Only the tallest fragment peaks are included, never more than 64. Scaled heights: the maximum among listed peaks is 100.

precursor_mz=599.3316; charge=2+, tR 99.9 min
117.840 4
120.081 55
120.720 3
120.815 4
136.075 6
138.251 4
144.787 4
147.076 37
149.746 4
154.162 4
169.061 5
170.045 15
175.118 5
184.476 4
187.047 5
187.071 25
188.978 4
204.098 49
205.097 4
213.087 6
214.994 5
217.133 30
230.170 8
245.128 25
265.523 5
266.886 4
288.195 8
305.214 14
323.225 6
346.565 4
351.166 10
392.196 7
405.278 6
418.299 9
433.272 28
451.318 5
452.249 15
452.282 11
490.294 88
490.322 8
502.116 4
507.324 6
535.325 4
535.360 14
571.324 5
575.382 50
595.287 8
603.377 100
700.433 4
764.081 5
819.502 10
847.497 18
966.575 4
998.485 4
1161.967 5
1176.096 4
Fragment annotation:
| m/z | ion |
|---|---|
| 147.076 | y1 +Q |
| 204.098 | y2 +G |
| 351.166 | y3 +F |
| 595.287 | y5 +PF |
| 433.272 | b1 +(+304.21)-Q |
| 490.294 | b2 +G |
| 603.377 | b3 +I |
| 700.433 | b4 +P |
| 847.497 | b5 +F |
| 187.071 | y2-NH3 |
| 405.278 | a1 |
| 575.382 | a3 |
| 819.502 | a5 |
| 205.097 | int FG |
| 217.133 | int PF-CO |
| 245.128 | int PF |
| 392.196 | int PFF |
| 120.081 | immonium F |
| 305.214 | whole tag |
Sequences that fit:
1) (+304.21)-QGIPFFGQ - 0.99
Modified residues: a TMTpro tag on the N-terminus
Formula: C51[13C]7H85N11[15N]2O14
Theoretical neutral mass: 1196.6514 Da
Matched intensity: 72%
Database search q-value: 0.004
Cleavage: one end was not made by the enzyme
Order not shown by the fragments: none

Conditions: Sample from Homo sapiens. Proteins were cut into peptides with trypsin. MS/MS on Orbitrap Exploris 480, fragmentation by HCD.